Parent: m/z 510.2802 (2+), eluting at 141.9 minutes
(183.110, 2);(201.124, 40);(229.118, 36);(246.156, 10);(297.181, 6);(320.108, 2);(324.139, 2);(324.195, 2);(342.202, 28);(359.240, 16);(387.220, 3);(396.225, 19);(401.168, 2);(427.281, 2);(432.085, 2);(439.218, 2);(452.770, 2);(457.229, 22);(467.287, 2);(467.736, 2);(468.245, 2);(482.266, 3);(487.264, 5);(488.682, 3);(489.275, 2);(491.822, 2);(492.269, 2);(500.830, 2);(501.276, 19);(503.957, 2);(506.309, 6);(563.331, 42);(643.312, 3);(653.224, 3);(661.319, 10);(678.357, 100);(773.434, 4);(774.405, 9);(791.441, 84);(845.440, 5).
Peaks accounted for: [(246.156, "y2 +AR"), (359.240, "y3 +I"), (506.309, "y4 +F"), (563.331, "y5 +G"), (678.357, "y6 +D"), (791.441, "y7 +L"), (396.225, "y7^2"), (452.770, "y8^2 +L"), (229.118, "b2 +DL"), (342.202, "b3 +L"), (457.229, "b4 +D"), (661.319, "b6 +GF"), (774.405, "b7 +I"), (845.440, "b8 +A"), (773.434, "y7-H2O"), (387.220, "y7-H2O^2"), (324.195, "b3-H2O"), (439.218, "b4-H2O"), (643.312, "b6-H2O"), (201.124, "a2"), (501.276, "p-H2O^2")]
Peptide call: DLLDGFIAR
Conf.: 0.99
Modified residues: none
Mass error: +1.1 ppm
Intensity explained: 91%
Bond coverage: 8 of 8
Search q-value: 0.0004
Taxon: Homo sapiens
Neutral mass: 1018.546 Da

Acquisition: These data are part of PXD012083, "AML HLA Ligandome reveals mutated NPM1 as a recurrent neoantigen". The sample comes from Homo sapiens. Sample details: material: peripheral blood mononuclear cells; clinical group: acute myeloid leukemia; extract: HLA-bound peptides (immunoprecipitation). Undigested sample; no protease applied. Fragmentation used: CID.